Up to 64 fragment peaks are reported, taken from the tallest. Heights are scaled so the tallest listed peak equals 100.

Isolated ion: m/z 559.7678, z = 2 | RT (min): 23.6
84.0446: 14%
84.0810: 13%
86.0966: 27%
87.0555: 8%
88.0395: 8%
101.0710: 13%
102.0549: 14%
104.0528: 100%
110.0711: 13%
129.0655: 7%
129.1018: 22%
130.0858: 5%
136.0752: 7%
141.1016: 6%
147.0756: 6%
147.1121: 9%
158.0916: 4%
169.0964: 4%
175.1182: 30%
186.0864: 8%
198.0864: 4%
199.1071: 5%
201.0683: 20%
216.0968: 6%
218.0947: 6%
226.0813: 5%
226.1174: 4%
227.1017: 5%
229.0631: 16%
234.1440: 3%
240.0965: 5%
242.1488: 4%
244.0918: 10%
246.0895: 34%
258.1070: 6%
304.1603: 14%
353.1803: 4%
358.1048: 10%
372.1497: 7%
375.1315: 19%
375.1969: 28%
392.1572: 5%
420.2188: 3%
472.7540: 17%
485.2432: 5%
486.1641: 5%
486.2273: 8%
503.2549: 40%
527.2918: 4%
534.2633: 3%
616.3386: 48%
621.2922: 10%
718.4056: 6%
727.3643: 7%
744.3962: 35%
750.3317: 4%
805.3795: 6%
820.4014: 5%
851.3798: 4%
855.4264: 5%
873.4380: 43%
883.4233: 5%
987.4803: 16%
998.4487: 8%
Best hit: MNEQLQAER, probability 99%
Modifications: none
Intensity explained: 72%
Bonds covered: 8 of 8
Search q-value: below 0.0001
Matched peaks: 84.0446 is imm(E-H2O); 86.0966 is imm(L/I); 87.0555 is imm(N); 101.0710 is imm(Q); 102.0549 is imm(E); 104.0528 is imm(M); 158.0916 is y1-NH3; 175.1182 is y1; 216.0968 is NE-CO internal; 218.0947 is a2; 226.0813 is NE-H2O internal; 229.0631 is b2-NH3; 240.0965 is EQ-H2O internal; 242.1488 is QL internal; 244.0918 is NE internal; 246.0895 is b2; 258.1070 is EQ internal; 304.1603 is y2; 358.1048 is b3-NH3; 372.1497 is NEQ internal; 375.1315 is b3; 375.1969 is y3; 485.2432 is y4-H2O; 486.1641 is b4-NH3; 486.2273 is y4-NH3; 503.2549 is y4; 616.3386 is y5; 727.3643 is y6-NH3; 744.3962 is y6; 855.4264 is y7-H2O; 873.4380 is y7; 987.4803 is y8

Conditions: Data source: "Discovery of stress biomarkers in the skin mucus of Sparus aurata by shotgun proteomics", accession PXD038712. Organism: Sparus aurata. Protein digestion was performed with trypsin. Spectrometer: Q Exactive.